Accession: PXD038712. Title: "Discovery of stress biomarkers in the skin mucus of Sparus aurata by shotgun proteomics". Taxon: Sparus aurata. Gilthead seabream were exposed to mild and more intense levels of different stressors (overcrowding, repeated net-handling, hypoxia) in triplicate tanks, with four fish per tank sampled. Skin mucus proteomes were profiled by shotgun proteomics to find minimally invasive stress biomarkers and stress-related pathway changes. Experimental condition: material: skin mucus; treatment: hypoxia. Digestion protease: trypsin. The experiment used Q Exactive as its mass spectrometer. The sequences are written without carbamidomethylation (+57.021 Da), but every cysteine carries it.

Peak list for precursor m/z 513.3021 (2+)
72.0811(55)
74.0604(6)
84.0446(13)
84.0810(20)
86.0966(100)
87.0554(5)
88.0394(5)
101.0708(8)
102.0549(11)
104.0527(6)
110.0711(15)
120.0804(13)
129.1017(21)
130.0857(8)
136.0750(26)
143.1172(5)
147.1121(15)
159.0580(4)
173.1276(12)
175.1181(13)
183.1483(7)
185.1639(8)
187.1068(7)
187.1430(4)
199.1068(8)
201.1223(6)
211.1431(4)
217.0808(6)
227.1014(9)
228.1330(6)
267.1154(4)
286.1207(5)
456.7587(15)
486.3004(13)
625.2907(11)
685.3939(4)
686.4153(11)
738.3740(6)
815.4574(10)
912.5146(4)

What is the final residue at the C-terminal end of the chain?
Arginine (R).

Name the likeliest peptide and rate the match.
LPESLPITR
Probability: 99%

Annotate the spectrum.
imm T 74.0604, imm E-H2O 84.0446, imm L/I 86.0966, imm E 102.0549, y_1 175.1181, a_2 183.1483, b_2 211.1431, y_8^2 456.7587, y_4 486.3004, y_6 686.4153, y_7 815.4574, y_8 912.5146

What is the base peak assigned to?
You are looking at imm L/I at m/z 86.0966, which corresponds to the immonium ion of leucine or isoleucine.

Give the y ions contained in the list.
y1, y4, y6, y7 and y8.

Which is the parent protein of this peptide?
3CxxC-type domain-containing protein (A0A671Z462), residues 120 to 128; the same sequence is also encoded elsewhere (other genes: 1).

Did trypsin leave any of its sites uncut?
No missed sites.